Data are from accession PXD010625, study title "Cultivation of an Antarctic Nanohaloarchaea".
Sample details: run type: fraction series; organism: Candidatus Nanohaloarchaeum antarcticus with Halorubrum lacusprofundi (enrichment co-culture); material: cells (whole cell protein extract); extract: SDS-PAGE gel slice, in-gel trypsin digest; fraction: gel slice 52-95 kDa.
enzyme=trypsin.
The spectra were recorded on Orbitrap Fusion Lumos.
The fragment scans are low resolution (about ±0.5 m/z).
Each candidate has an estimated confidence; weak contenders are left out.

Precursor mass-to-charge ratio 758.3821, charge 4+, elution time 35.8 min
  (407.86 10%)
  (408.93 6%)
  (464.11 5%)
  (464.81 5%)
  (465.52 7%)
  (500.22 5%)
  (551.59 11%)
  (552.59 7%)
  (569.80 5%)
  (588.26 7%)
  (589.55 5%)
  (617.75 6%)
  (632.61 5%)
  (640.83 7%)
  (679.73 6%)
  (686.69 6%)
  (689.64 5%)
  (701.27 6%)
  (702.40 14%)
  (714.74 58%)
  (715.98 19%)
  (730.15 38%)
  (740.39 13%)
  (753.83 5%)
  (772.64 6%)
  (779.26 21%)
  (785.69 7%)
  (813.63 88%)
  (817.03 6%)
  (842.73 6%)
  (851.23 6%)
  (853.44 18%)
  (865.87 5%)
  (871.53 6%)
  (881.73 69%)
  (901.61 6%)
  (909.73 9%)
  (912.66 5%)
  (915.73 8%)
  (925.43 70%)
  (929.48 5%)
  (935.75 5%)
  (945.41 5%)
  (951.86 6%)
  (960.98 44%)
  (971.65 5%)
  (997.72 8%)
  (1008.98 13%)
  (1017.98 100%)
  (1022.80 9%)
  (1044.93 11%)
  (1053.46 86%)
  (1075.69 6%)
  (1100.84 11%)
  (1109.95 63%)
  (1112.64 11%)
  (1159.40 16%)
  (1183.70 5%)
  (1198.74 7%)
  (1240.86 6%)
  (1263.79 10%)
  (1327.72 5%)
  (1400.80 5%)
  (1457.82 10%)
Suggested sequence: HVGADAYVLADASGFVGHGEAFRDAIVSAK
Assignment confidence: 0.99
PTMs: none | Formula: C135H204N38O42 | Calculated monoisotopic mass: 3029.4995 Da | Error: -0.1 ppm | Bond coverage: 13 of 29 | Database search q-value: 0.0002 | Neutral mass: 3029.499 Da
Ion assignments:
ion	m/z
b9^2	464.11
b6	551.59
y12^2	632.61
y13^2	701.27
b7	714.74
y22^3	740.39
y15^2	779.26
b8	813.63
y8-17	842.73
b27^3	909.73
y18-18^2	915.73
b10	997.72
y20-18^2 or y20-17^2	1008.98
y20^2	1017.98
y21^2	1053.46
y22-18^2	1100.84
y22^2	1109.95
b11	1112.64
y23^2	1159.40
b12	1183.70
y24^2	1240.86
y12	1263.79
b14	1327.72
y13	1400.80
y14	1457.82